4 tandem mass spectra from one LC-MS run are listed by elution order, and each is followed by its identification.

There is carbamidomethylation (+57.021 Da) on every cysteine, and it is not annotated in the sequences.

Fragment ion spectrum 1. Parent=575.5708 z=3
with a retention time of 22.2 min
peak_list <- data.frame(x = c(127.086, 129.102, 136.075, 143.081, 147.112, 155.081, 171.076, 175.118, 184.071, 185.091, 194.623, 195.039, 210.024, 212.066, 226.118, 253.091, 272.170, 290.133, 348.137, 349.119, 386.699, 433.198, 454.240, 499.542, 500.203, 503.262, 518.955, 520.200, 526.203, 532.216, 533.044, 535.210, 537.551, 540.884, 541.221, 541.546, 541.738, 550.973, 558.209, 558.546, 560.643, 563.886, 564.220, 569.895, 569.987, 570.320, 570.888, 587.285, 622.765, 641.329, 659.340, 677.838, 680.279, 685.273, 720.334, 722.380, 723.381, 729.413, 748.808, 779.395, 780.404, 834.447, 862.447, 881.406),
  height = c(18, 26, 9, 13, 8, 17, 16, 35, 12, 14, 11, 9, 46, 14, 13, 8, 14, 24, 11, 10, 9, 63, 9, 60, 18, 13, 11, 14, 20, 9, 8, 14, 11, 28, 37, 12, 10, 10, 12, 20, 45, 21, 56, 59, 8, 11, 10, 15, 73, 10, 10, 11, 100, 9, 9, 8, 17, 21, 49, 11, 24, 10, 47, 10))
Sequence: NNHN(+0.98)YTDCTSEGRR, probability 90%
Fragment assignments: 136.075 is Imm-Y | 175.118 is y1 | 194.623 is y3 2+ | 212.066 is b2-NH3 | 348.137 is b3-H2O | 433.198 is y7 2+ | 499.542 is y12 3+ | 569.895 is precursor-NH3 3+ | 587.285 is y5-NH3 | 622.765 is y10 2+ | 680.279 is y11 2+ | 748.808 is y12 2+

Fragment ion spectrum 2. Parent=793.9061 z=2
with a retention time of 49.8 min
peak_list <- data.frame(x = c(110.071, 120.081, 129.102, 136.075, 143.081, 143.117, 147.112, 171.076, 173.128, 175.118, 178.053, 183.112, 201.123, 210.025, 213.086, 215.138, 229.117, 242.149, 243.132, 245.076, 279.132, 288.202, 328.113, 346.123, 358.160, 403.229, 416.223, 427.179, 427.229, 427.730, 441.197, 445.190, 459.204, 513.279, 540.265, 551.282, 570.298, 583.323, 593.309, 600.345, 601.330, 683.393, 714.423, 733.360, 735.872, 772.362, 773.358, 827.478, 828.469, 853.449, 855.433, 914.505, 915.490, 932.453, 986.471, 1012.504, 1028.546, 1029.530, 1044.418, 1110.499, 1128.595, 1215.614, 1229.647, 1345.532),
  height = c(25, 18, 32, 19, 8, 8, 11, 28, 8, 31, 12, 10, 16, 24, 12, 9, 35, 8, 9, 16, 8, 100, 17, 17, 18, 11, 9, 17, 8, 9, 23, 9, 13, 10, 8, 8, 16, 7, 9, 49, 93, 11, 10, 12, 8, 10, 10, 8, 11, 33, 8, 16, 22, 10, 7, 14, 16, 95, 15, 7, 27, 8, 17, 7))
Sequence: IDETVNSNIPTN(+0.98)LR, probability 99%
Fragment assignments: 175.118 is y1 | 201.123 is a2 | 229.117 is b2 | 245.076 is internal DE | 288.202 is y2 | 328.113 is internal DET-H2O | 346.123 is internal DET | 358.160 is b3 | 403.229 is y3 | 441.197 is b4-H2O | 445.190 is internal DETV | 459.204 is b4 | 540.265 is b5-H2O | 583.323 is y5-H2O | 601.330 is y5 | 915.490 is y8 | 986.471 is b9 | 1012.504 is y9-NH3 | 1029.530 is y9 | 1128.595 is y10 | 1229.647 is y11

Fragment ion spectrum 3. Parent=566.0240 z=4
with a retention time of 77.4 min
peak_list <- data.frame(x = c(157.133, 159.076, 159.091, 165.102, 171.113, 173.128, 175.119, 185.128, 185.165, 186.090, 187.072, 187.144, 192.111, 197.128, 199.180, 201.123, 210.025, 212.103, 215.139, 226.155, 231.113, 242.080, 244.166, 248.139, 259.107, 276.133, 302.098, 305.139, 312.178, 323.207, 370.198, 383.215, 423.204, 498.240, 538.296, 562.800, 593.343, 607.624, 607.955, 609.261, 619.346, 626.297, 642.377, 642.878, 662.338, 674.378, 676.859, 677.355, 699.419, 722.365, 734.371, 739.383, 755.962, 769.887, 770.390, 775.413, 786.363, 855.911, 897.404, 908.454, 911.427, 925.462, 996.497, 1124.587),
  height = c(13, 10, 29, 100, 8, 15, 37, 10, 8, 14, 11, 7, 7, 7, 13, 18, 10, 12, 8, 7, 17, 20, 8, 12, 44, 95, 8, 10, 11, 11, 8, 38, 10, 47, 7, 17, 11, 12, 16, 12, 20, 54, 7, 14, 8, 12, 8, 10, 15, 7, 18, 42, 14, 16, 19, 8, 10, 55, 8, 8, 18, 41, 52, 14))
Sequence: FQFQGDADDLKAWLQDAHR, probability 99%
Fragment assignments: 159.076 is internal DA-CO | 159.091 is Imm-W | 175.119 is y1 | 187.072 is internal DA | 192.111 is y3 2+ | 248.139 is a2 | 259.107 is b2-NH3 | 276.133 is b2 | 302.098 is internal DAD | 305.139 is y5-NH3 2+ | 312.178 is y2 | 370.198 is y6 2+ | 383.215 is y3 | 423.204 is b3 | 498.240 is y4 | 562.800 is y9 2+ | 619.346 is y10 2+ | 626.297 is y5 | 676.859 is y11 2+ | 677.355 is y11 2+ M+1 | 722.365 is y6-NH3 | 734.371 is y12 2+ | 739.383 is y6 | 769.887 is y13 2+ | 770.390 is y13 2+ M+1 | 855.911 is y15 2+ | 911.427 is y16-NH3 2+ | 925.462 is y7 | 996.497 is y8 | 1124.587 is y9

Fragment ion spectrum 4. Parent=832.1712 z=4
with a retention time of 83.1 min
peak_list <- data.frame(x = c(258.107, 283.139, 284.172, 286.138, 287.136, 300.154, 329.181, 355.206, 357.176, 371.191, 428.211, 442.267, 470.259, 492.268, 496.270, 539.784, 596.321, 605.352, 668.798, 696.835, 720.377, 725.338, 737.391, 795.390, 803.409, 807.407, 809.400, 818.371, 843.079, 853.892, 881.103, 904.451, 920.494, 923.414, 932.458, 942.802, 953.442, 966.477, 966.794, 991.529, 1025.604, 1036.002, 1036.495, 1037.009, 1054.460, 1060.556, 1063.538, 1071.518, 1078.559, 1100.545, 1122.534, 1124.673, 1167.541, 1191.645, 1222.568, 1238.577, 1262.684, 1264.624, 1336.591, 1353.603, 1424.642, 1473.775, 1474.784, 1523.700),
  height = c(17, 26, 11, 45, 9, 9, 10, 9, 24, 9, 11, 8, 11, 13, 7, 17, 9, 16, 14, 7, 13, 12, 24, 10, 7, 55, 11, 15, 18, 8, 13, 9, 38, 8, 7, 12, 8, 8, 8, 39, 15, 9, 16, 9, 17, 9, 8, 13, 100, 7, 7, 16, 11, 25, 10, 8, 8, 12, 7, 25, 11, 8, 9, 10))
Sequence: GKKVADALTNAVAHVDDM(+15.99)PNALSALSDLHAHK, probability 90%
Fragment assignments: 258.107 is internal ADA | 283.139 is internal PNA | 284.172 is y2 | 286.138 is internal VAD | 287.136 is internal TNA | 300.154 is internal DAL | 329.181 is internal LTN | 355.206 is y3 | 357.176 is internal VADA | 371.191 is internal ADAL | 492.268 is y4 | 496.270 is y9 2+ | 539.784 is y10 2+ | 596.321 is y11 2+ | 605.352 is y5 | 720.377 is y6 | 737.391 is y14 2+ | 807.407 is y7 | 920.494 is y8 | 966.477 is b19-H2O 2+ | 991.529 is y9 | 1078.559 is y10 | 1191.645 is y11 | 1262.684 is y12 | 1473.775 is y14 | 1474.784 is y14 M+1

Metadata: Source species: Homo sapiens. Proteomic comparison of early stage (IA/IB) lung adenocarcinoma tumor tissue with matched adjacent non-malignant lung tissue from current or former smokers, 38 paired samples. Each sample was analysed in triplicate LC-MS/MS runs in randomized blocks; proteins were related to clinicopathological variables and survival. Note that fragmentation was by HCD.